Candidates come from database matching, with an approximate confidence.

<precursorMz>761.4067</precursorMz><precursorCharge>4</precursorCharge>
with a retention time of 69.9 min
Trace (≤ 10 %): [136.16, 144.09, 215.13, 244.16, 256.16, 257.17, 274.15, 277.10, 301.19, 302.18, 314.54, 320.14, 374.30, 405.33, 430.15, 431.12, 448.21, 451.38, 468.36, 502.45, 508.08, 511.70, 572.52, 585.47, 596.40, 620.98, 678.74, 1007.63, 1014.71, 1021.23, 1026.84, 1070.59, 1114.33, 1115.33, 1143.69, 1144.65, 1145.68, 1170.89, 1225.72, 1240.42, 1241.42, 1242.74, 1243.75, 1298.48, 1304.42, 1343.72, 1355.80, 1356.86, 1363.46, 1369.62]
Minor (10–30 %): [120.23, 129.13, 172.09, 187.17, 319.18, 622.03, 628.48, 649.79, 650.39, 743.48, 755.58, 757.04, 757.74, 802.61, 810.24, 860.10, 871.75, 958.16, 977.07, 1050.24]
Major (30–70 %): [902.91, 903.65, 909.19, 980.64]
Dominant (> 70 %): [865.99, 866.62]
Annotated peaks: 374.30: y3; 502.45: y4; 802.61: y7; 451.38: y8^2; 1014.71: y9; 508.08: y9^2; 1143.69: y10; 572.52: y10^2; 622.03: y11^2; 1355.80: y12; 678.74: y12^2; 871.75: y16^2; 1050.24: y19^2; 1114.33: y20^2; 743.48: y20^3; 1170.89: y21^2; 810.24: y22^3; 1298.48: y24^2; 865.99: y24^3; 909.19: y25^3; 958.16: y26^3; 172.09: b2; 319.18: b3; 448.21: b4; 129.13: y1-H2O; 1225.72: y11-NH3; 902.91: y25-H2O^3; 301.19: b3-H2O; 302.18: b3-NH3; 430.15: b4-H2O; 144.09: a2; 757.04: p-H2O^4; 120.23: imm F; 1144.65: y10 isotope; 1356.86: y12 isotope
Peptide: NGFEPASLKEEVGEEAIVELVENGKKVK (99%)
Molecular formula: C134H220N34O46
Theoretical neutral mass: 3041.5921 Da
Share of listed intensity explained: 55%
Backbone bonds with an ion: 16 of 27
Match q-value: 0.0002
Protein: Myosin-9 (Myh9, Q8VDD5)
Location: 39-66

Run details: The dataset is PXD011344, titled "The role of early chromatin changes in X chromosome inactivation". The sample was obtained from Mus musculus. Sample details: strain: TX1072 female embryonic stem cell line or derived clone; material: embryonic stem cell nuclear extract; extract: anti-FLAG immunoprecipitation, on-bead digest. The digesting enzyme was trypsin. Mass spectrometer Orbitrap Fusion, fragmentation HCD. Fragment tolerance: 0.5 m/z.